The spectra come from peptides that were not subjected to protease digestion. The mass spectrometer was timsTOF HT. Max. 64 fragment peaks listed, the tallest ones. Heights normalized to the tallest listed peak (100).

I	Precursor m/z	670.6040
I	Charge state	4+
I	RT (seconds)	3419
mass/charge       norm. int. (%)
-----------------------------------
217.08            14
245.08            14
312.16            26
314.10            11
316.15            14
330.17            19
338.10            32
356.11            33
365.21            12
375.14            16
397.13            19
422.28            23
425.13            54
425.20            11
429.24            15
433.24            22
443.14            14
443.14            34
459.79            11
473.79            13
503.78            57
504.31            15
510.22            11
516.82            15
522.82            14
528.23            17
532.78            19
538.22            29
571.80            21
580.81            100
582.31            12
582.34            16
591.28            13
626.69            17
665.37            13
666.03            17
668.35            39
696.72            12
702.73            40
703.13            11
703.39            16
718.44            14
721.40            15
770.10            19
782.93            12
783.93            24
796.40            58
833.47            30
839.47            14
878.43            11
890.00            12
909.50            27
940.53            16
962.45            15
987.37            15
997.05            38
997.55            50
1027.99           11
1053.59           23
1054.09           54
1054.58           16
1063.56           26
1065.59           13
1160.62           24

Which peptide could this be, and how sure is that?
EDESILDTVIKYLPGPLQDMFKK (almost certain, 99%)

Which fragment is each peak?
a2 (217.08), b2 (245.08), b3-H2O (356.11), QDM internal (375.14), y3 (422.28), SILD internal (429.24), b4-H2O (443.14), y8^2+ (503.78), VIKY internal (504.31), y10-H2O^2+ (571.80), y10^2+ (580.81), y16^3+ (626.69), y5 (668.35), y18^3+ (702.73), y13^2+ (782.93), y6 (796.40), y14^2+ (839.47), y7 (909.50), y17^2+ (997.05), y17^2+ isotope (997.55), y18^2+ (1053.59), y18^2+ isotope (1054.09), y9 (1063.56), y10 (1160.62)

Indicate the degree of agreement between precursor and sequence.
m/z calculated: 670.6042. Resulting error: -0.3 ppm.

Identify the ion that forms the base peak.
m/z 580.81: y10^2+, the last 10 residues (PGPLQDMFKK), charge 2+.